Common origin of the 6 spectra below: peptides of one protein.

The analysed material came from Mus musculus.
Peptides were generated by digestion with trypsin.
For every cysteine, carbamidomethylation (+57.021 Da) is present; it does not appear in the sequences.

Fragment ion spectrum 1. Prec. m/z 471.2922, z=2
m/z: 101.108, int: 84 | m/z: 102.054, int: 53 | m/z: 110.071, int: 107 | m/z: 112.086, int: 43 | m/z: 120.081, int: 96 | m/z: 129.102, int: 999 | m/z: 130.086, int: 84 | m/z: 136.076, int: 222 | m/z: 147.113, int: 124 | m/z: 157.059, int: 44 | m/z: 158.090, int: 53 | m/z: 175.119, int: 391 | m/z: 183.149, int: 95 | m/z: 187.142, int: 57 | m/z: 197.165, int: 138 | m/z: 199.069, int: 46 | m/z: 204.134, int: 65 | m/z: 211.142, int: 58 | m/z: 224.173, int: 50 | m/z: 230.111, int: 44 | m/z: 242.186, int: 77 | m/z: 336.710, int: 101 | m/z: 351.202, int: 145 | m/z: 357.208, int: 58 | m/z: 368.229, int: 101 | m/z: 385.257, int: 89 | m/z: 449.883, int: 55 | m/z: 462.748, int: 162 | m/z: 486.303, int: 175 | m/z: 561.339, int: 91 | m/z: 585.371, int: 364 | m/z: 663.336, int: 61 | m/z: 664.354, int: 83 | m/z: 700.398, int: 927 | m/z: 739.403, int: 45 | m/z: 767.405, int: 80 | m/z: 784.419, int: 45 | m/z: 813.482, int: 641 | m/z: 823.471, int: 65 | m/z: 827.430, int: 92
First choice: KLDVTPIR (prob. 0.99)
What each peak is: y1 = 175.119, y3 = 385.257, y4 = 486.303, y5 = 585.371, y6 = 700.398, y7 = 813.482, b2 = 242.186, y1-NH3 = 158.090, y3-NH3 = 368.229, b2-H2O = 224.173, a1 = 101.108, internal PI-CO = 183.149, internal PI = 211.142, immonium R-NH3 = 112.086

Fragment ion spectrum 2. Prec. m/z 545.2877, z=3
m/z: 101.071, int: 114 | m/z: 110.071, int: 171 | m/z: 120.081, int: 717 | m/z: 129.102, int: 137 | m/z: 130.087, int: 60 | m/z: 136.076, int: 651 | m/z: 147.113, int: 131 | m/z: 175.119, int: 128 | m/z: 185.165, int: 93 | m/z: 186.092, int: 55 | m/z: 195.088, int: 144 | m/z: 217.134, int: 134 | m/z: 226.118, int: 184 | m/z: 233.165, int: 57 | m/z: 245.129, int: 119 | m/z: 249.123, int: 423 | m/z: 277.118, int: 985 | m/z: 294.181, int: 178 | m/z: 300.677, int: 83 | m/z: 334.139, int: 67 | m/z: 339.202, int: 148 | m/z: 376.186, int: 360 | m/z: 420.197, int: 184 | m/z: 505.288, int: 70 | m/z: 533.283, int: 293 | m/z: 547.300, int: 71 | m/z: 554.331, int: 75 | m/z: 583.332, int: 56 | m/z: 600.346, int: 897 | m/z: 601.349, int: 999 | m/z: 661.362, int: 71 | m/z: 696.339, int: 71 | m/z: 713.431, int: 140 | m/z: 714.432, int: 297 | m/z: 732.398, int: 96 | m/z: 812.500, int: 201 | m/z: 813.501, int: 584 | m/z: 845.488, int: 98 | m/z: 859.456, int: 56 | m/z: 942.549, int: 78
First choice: GHPQIYQQQFIFK (prob. 0.99)
What each peak is: y1 = 147.113, y2 = 294.181, y4 = 554.331, b2 = 195.088, b4 = 420.197, b5 = 533.283, b6 = 696.339, y1-H2O = 129.102, y1-NH3 = 130.087, a5 = 505.288, internal PQI = 339.202, immonium Q = 101.071, immonium H = 110.071, immonium F = 120.081, immonium Y = 136.076

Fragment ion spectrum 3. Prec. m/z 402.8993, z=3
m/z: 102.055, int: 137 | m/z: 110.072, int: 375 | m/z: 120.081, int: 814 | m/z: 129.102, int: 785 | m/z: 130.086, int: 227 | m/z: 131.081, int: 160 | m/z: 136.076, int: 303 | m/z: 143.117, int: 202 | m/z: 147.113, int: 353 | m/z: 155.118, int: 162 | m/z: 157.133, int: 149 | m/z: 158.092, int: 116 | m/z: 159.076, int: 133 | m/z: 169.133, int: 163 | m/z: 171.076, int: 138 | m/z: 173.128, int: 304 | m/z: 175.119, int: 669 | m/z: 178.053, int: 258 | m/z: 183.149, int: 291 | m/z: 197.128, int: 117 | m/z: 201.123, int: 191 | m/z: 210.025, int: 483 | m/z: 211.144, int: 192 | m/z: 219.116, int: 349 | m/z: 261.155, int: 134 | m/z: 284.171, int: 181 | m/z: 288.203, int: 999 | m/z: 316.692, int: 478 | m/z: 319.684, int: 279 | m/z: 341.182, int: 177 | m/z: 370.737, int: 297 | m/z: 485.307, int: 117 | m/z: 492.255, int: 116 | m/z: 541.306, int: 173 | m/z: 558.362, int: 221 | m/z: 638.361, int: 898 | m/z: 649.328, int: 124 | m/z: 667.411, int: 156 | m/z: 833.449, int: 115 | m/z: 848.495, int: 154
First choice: VTSAPLPGSIHK (prob. 0.99)
What each peak is: y1 = 147.113, y2 = 284.171, y5 = 541.306, y6 = 638.361, y6++ = 319.684, y8 = 848.495, b2 = 201.123, y1-H2O = 129.102, y1-NH3 = 130.086, b4-H2O = 341.182, a2 = 173.128, internal PGSIH = 492.255, immonium H = 110.072

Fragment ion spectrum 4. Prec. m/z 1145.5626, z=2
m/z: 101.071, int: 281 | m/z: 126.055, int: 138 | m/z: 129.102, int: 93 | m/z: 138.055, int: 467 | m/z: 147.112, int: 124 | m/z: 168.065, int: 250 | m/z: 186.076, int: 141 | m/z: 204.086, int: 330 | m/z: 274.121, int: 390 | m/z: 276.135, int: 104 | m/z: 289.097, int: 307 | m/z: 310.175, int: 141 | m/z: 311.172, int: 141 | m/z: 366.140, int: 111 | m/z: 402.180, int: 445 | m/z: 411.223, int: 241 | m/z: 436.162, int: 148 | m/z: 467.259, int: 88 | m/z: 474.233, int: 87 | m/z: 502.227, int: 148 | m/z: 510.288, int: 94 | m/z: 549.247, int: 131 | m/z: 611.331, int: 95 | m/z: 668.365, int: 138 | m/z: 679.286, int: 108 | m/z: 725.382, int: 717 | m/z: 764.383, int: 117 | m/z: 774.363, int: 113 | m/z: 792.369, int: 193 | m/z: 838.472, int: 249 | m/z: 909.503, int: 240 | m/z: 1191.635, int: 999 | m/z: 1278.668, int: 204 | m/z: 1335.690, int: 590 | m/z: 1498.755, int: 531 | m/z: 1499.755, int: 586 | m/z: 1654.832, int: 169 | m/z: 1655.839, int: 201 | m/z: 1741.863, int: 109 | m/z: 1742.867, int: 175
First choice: LCQFSGVYGSPGQAIGGTVTYK (prob. 0.99)
What each peak is: y1 = 147.112, y2 = 310.175, y3 = 411.223, y4 = 510.288, y6 = 668.365, y7 = 725.382, y8 = 838.472, y9 = 909.503, y12 = 1191.635, y13 = 1278.668, y14 = 1335.690, y15 = 1498.755, y17 = 1654.832, y18 = 1741.863, b2 = 274.121, b3 = 402.180, b4 = 549.247, b7 = 792.369, y1-H2O = 129.102, b7-H2O = 774.363, internal QF = 276.135, internal CQ = 289.097, internal CQF = 436.162, internal PGQAI = 467.259, immonium Q = 101.071, y15 iso1 = 1499.755, y17 iso1 = 1655.839, y18 iso1 = 1742.867

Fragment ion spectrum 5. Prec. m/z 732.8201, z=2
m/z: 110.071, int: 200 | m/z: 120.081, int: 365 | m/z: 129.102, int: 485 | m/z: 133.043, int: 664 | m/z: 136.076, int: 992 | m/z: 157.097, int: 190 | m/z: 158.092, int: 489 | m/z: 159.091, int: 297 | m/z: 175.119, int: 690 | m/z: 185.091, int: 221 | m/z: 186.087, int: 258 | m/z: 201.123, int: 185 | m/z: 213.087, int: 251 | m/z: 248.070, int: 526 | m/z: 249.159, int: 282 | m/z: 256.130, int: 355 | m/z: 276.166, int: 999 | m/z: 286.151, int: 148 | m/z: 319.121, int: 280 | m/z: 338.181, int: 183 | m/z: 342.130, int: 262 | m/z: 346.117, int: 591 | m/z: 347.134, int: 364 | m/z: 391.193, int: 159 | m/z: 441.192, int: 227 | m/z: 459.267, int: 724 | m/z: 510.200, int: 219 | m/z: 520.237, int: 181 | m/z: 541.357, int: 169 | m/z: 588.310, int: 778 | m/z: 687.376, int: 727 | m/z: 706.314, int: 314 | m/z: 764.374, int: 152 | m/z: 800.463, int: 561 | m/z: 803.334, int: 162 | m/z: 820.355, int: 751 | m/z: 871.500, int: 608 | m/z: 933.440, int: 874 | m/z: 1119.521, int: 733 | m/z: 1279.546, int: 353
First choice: NACWLNWEDTR (prob. 0.99)
What each peak is: y1 = 175.119, y2 = 276.166, y3 = 391.193, y4 = 520.237, y5 = 706.314, y6 = 820.355, y7 = 933.440, y8 = 1119.521, y9 = 1279.546, b2 = 186.087, b3 = 346.117, y6-NH3 = 803.334, a2 = 158.092, immonium C(cam) = 133.043, immonium W = 159.091
Probably mixed in: SCVYISSSPDEVALVEGVQR/3 at m/z 732.36, with b2 = 248.070, y4 = 459.267, b4 = 510.200, y5 = 588.310, y6 = 687.376, y7 = 800.463, y8 = 871.500

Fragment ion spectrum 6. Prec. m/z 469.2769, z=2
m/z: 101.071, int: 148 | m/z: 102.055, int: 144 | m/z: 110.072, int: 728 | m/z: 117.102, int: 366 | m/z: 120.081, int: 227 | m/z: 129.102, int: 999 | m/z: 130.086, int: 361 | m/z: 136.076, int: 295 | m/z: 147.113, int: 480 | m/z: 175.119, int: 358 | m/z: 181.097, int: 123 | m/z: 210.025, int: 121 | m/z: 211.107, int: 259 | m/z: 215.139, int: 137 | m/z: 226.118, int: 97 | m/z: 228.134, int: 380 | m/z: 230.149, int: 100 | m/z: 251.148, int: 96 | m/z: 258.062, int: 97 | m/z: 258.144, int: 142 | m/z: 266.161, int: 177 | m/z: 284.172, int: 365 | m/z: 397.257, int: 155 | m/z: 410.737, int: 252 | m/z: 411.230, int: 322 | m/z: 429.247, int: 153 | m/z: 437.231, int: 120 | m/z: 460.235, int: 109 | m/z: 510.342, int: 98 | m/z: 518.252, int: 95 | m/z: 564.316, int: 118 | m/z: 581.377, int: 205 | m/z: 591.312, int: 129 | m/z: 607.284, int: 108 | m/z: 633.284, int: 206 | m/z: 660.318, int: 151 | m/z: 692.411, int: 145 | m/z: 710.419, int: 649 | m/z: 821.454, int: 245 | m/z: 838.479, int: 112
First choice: VQEALLHK (prob. 0.99)
What each peak is: y1 = 147.113, y2 = 284.172, y3 = 397.257, y4 = 510.342, y5 = 581.377, y6 = 710.419, y7 = 838.479, b2 = 228.134, y1-H2O = 129.102, y1-NH3 = 130.086, y2-H2O = 266.161, y6-H2O = 692.411, y7-NH3 = 821.454, y7-H2O++ = 410.737, y7-NH3++ = 411.230, b2-NH3 = 211.107, internal LH = 251.148, immonium Q = 101.071, immonium E = 102.055, immonium H = 110.072

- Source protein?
  Adhesion G protein-coupled receptor F5 (Adgrf5, G5E8Q8).

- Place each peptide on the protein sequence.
  VTSAPLPGSIHK (233-244), KLDVTPIR (362-369), LCQFSGVYGSPGQAIGGTVTYK (685-706), GHPQIYQQQFIFK (860-872), NACWLNWEDTR (1162-1172), VQEALLHK (1275-1282).

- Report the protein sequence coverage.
  5% coverage, from 74 of 1348 residues.